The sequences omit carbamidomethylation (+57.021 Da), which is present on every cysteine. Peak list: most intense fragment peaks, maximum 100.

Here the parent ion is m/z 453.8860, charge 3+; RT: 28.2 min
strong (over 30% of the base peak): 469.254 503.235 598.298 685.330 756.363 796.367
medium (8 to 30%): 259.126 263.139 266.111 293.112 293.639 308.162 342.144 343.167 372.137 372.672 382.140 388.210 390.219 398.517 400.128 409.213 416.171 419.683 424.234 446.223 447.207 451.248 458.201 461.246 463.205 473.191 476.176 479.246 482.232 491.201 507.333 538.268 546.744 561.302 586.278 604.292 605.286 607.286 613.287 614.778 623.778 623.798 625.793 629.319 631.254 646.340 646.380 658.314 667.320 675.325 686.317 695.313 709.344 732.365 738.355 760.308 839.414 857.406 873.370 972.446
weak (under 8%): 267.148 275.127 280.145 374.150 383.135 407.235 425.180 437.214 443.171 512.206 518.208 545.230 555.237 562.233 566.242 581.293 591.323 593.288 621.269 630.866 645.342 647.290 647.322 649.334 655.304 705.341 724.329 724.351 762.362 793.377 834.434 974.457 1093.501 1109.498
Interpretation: IHHDTASEFFR, confident
Mods: none; Calculated mass: 1358.6367 Da; Error: -0.4 ppm; Backbone bonds with an ion: 8 of 10; Protein: Methionine--tRNA ligase (metG, A5FLM7); Location: 103-113; Protein's organism: Flavobacterium johnsoniae
Fragment annotation:
m/z 293.639: b5-18^2
m/z 343.167: y5^2
m/z 372.672: b7-18^2
m/z 388.210: b3
m/z 425.180: internal-HDTA
m/z 451.248: y3-18
m/z 469.254: y3
m/z 491.201: internal-HHDT
m/z 503.235: b4
m/z 546.744: y9-17^2
m/z 586.278: b5-18
m/z 598.298: y4
m/z 604.292: b5
m/z 614.778: y10-18^2
m/z 623.778: y10^2
m/z 647.322: a6
m/z 667.320: y5-18
m/z 675.325: b6
m/z 685.330: y5
m/z 738.355: y6-18
m/z 756.363: y6
m/z 762.362: b7
m/z 839.414: y7-18
m/z 857.406: y7
m/z 873.370: b8-18
m/z 972.446: y8
m/z 1109.498: y9

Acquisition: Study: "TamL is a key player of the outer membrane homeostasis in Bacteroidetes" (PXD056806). The sample was prepared from Flavobacterium johnsoniae. Sample conditions: medium: CYE medium. Proteins were cut into peptides with trypsin. The spectra were recorded on timsTOF Pro.